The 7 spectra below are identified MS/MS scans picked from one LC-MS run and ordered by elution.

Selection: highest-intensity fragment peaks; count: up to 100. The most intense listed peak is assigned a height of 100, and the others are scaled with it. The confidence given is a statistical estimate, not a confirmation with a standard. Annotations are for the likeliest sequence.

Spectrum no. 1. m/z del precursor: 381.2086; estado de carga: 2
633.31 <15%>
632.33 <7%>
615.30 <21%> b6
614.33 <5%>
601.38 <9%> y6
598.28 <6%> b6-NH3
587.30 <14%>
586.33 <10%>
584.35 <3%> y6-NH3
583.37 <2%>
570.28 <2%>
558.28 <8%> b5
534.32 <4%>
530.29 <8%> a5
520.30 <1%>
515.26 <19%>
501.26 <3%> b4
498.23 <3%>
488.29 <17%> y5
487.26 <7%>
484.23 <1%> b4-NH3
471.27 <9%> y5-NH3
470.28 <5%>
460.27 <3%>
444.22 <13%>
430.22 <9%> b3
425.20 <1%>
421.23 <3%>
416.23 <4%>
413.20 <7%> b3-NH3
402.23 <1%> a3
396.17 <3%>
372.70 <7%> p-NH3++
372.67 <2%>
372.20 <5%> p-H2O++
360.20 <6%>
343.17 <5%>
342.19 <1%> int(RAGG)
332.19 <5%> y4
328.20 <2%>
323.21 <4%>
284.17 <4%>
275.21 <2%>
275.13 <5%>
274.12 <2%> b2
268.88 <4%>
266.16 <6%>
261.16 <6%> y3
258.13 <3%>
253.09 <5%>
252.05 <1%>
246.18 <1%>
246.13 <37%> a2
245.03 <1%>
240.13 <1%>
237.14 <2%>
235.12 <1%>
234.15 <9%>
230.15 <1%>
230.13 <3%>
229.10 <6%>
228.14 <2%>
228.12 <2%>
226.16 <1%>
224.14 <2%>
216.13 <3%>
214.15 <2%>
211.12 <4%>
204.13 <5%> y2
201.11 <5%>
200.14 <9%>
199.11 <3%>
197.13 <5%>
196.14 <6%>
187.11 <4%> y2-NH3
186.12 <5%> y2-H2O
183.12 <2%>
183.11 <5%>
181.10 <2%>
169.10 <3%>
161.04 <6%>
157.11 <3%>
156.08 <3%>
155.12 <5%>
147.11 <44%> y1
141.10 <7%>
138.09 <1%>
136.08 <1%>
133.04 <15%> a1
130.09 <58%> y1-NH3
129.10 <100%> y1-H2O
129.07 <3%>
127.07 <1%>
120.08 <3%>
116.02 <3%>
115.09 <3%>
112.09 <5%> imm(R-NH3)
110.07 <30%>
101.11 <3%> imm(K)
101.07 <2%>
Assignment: C(+57.02)IRAGGK (confidence 0.99)
Precursor error: +1.6 ppm
Share of listed intensity explained: 56%
Stretches of unproven order: none

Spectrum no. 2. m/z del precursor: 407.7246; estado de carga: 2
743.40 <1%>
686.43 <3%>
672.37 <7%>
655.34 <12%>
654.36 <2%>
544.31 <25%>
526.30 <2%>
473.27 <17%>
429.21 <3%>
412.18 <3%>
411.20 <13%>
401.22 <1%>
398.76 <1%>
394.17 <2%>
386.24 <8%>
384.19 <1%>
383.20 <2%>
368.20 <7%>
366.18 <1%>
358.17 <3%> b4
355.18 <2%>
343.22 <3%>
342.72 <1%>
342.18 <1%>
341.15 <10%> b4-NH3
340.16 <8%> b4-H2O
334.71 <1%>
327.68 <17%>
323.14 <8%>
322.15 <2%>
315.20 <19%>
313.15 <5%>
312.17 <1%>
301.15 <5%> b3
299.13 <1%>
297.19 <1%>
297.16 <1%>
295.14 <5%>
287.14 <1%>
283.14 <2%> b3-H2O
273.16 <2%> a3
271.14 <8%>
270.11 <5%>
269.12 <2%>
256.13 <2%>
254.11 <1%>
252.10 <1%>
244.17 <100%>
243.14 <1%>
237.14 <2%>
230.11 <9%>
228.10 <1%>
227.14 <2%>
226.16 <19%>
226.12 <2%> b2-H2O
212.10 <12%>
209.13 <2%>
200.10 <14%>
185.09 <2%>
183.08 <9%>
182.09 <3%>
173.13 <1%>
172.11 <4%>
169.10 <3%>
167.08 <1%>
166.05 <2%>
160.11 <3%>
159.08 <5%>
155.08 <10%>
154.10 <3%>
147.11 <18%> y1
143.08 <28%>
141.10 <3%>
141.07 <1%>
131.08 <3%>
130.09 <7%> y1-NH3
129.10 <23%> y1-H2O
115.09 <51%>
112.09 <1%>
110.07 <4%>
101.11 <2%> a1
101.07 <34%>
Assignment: KDGGPNVK (confidence 0.85)
Precursor error: +0.2 ppm
Share of listed intensity explained: 13%
Stretches of unproven order: K1-G3, P5-V7

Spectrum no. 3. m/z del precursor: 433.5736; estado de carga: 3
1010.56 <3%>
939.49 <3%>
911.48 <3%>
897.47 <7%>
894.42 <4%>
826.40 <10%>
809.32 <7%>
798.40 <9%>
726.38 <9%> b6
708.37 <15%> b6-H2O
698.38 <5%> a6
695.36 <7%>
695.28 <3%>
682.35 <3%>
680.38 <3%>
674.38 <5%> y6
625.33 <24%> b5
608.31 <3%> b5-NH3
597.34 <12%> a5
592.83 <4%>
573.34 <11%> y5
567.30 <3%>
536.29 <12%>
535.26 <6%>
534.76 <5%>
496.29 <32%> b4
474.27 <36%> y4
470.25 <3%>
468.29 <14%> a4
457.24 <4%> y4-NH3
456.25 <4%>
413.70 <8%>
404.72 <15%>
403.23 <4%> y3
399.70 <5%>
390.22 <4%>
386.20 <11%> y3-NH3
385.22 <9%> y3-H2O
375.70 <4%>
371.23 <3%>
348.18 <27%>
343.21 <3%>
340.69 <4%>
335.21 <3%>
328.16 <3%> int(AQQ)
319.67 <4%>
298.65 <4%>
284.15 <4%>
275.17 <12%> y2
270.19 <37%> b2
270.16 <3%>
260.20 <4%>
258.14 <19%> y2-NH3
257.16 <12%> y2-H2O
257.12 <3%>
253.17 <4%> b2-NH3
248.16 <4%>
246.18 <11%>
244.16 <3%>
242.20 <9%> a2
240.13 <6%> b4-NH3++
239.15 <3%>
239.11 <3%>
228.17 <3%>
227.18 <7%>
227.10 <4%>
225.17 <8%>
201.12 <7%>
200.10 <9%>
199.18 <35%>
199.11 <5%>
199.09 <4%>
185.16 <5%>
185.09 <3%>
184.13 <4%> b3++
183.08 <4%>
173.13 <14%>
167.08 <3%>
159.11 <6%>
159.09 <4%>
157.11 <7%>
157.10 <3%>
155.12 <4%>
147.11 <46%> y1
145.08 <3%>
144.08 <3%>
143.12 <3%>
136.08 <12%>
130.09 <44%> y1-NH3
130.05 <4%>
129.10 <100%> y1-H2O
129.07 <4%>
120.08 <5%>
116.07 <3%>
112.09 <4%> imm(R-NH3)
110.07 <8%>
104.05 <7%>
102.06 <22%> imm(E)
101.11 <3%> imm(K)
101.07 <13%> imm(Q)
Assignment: RLPEETVAQQK (confidence 0.99)
Precursor error: -0.0 ppm
Share of listed intensity explained: 57%
Stretches of unproven order: R1-L2

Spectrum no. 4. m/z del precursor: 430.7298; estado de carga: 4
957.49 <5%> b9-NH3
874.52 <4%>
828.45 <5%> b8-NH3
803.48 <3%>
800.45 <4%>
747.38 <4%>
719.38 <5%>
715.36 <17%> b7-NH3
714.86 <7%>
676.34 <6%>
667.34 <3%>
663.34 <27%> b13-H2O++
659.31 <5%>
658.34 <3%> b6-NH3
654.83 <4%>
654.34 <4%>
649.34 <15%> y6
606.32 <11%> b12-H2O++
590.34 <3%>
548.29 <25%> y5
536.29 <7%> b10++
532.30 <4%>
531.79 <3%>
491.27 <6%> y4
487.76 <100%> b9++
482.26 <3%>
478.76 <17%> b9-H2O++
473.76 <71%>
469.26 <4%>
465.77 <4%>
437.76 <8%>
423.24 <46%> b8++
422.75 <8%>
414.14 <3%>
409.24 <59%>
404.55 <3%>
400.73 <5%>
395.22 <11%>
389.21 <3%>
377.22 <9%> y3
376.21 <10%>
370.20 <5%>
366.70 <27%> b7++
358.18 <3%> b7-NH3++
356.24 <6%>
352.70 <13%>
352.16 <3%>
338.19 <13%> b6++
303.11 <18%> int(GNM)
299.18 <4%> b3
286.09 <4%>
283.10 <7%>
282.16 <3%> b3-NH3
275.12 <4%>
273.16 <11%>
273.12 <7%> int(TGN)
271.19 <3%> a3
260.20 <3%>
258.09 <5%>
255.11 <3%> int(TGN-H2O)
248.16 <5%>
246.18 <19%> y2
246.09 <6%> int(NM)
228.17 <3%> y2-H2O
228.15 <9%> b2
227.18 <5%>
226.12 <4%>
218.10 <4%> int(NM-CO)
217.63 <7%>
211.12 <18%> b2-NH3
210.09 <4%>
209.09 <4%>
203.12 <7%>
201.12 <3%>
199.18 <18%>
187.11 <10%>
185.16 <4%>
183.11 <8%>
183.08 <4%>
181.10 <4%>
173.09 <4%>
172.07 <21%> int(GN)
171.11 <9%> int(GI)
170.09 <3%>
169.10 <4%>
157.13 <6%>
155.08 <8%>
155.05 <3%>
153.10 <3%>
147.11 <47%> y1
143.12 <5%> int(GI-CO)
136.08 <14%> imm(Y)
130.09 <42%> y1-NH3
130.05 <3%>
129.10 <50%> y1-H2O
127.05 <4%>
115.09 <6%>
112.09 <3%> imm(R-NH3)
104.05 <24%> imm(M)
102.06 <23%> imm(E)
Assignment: ARAYGRGIEPTGNMVK (confidence 0.99)
Precursor error: +0.9 ppm
Share of listed intensity explained: 60%
Stretches of unproven order: A1-R2, Y4-R6

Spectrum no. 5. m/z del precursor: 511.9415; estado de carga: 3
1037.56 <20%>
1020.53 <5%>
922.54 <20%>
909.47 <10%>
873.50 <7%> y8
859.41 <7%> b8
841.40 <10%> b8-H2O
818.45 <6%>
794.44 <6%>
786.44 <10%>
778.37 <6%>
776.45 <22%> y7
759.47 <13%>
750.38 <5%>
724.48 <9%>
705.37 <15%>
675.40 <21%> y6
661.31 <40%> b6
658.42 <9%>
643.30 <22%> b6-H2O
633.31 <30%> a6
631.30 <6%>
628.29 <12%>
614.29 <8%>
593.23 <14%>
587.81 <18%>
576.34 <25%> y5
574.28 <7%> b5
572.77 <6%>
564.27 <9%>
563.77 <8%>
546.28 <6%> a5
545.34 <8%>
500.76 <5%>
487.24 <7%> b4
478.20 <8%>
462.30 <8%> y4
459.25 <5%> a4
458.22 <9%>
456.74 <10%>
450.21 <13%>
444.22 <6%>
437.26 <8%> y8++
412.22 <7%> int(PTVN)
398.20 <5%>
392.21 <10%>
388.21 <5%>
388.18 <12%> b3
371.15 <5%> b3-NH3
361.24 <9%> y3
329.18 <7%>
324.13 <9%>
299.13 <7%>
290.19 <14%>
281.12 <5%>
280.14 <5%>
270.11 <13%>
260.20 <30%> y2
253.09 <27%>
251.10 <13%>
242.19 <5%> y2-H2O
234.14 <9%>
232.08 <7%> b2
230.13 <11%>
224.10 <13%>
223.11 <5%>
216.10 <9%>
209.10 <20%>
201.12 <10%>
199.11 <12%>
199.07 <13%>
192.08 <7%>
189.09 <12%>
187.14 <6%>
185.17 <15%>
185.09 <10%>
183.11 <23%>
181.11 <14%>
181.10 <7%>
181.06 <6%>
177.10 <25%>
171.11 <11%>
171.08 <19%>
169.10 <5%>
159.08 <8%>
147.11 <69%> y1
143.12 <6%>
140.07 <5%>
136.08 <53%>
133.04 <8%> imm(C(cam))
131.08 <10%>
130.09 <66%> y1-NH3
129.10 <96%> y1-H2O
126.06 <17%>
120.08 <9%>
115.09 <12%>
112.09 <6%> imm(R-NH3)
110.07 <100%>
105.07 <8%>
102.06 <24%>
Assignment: AC(+57.02)RVSSPTVNTTLK (confidence 0.99)
Precursor error: +3.0 ppm
Share of listed intensity explained: 38%
Stretches of unproven order: A1-C2
Likely interfering peptide: ESAAHDYTLRELK (3+), giving y4 545.34, y5 658.42, y6 759.47, y7 922.54, y8 1037.56

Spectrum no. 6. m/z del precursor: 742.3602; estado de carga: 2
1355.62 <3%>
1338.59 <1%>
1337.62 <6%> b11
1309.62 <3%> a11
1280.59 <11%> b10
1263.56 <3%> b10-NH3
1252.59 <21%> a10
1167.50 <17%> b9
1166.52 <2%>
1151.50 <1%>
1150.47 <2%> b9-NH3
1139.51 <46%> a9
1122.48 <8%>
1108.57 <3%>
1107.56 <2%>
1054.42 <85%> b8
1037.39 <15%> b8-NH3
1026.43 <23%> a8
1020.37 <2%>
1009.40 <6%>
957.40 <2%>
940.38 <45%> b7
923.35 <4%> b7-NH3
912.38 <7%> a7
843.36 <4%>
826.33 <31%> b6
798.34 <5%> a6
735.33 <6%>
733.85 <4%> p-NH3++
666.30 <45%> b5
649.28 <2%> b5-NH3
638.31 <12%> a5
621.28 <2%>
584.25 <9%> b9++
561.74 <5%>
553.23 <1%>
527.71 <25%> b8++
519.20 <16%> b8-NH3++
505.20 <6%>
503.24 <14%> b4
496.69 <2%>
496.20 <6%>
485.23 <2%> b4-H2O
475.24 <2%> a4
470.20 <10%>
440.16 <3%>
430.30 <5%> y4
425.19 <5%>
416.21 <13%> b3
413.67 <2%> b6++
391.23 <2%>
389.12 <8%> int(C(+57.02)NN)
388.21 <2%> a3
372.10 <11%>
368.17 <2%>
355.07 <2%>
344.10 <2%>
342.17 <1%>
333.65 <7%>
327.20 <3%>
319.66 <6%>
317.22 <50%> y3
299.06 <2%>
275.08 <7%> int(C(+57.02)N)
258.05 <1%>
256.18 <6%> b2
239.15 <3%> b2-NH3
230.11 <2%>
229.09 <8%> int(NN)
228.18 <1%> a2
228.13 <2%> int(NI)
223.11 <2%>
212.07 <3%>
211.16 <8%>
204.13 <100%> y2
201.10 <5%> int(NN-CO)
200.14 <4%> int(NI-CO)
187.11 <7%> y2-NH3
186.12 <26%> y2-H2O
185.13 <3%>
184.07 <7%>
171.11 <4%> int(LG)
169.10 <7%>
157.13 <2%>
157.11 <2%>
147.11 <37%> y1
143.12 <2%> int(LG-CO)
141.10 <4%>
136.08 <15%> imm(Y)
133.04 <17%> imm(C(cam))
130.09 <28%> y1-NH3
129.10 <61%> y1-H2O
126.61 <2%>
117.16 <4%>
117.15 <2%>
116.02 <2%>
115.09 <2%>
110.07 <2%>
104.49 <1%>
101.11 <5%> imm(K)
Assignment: RVC(+57.02)SYC(+57.02)NNILGK (confidence 0.99)
Precursor error: -0.9 ppm
Share of listed intensity explained: 84%
Stretches of unproven order: R1-V2

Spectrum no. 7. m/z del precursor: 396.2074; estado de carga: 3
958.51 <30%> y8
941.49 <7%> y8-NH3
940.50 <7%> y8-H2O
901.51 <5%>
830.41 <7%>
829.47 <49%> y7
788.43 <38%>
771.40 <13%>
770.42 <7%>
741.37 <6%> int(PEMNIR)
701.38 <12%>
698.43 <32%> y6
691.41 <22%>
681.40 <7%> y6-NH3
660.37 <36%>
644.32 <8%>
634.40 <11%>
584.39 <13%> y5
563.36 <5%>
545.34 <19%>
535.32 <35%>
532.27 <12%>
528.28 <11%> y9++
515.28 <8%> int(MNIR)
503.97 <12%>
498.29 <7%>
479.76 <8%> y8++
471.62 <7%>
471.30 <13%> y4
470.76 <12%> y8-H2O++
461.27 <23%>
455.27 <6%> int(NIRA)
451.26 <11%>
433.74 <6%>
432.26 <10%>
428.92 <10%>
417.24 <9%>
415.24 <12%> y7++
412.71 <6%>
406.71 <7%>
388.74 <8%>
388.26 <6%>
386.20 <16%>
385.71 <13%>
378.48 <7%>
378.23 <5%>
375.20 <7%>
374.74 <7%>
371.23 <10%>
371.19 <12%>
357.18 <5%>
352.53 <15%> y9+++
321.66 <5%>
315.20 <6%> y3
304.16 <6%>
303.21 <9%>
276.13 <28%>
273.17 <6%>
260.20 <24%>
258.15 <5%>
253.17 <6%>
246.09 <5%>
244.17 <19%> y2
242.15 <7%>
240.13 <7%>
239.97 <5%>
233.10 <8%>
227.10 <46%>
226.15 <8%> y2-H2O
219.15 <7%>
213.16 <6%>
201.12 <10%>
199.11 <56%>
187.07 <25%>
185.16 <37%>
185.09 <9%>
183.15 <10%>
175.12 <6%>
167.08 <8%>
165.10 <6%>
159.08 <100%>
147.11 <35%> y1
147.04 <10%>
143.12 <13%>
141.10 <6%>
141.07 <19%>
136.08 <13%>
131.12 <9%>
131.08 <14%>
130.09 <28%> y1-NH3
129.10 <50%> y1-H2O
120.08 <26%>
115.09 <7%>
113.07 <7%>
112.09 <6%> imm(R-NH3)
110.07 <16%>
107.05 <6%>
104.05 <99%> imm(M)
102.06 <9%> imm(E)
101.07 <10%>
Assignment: MPEMNIRAPK (confidence 0.99)
Precursor error: +0.5 ppm
Share of listed intensity explained: 32%
Stretches of unproven order: none
Likely interfering peptide: DAVIQDLERK (3+), giving b2 187.07, y2 303.21, y3 432.26, y4 545.34, y5 660.37, y6 788.43, y7 901.51

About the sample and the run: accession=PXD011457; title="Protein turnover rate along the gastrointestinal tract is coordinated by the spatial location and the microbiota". Sample species: Mus musculus. Sample details: fraction: SAX fraction pH 11. Enzyme used for proteolysis: trypsin. Fragmentation type: HCD.